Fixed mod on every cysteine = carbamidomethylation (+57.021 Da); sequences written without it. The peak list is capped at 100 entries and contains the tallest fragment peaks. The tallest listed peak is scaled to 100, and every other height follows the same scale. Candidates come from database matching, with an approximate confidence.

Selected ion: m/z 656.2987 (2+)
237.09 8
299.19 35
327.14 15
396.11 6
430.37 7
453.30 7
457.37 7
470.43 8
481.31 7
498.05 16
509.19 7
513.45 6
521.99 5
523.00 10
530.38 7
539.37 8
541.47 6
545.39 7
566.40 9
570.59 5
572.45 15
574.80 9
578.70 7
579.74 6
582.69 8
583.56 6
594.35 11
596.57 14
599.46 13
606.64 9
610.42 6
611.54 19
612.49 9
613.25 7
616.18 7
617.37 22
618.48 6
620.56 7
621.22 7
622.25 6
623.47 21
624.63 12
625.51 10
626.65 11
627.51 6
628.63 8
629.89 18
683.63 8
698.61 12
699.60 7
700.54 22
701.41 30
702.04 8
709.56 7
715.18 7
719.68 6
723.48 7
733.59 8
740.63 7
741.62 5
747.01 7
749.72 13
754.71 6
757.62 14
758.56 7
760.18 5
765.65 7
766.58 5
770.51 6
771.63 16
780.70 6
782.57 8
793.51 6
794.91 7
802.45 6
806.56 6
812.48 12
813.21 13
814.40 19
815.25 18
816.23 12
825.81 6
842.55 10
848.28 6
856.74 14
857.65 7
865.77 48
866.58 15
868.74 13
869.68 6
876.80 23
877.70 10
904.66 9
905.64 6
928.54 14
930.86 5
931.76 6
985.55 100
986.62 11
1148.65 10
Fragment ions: y8+ = 985.55, a2+ = 299.19, y5+ = 701.41, y6+ = 814.40, b5+ = 611.54, b4+ = 498.05, b2+ = 327.14, y4+ = 572.45, y7+ = 928.54, y8+ isotope = 986.62, b5-NH3+ = 594.35, y9+ = 1148.65, y9++ = 574.80, b5+ isotope = 612.49, a4+ = 470.43, b4-NH3+ = 481.31, y3+ = 457.37, b6-NH3+ = 723.48
Best hit: YYGNLEDFYK (99%)
Formula: C63H82N12O19
Explained intensity: 31%
Cleavages seen: 7 of 9
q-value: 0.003
Termini: one end was not made by the enzyme

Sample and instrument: Proteolysis was carried out with trypsin. Fragment tolerance: 0.5 m/z.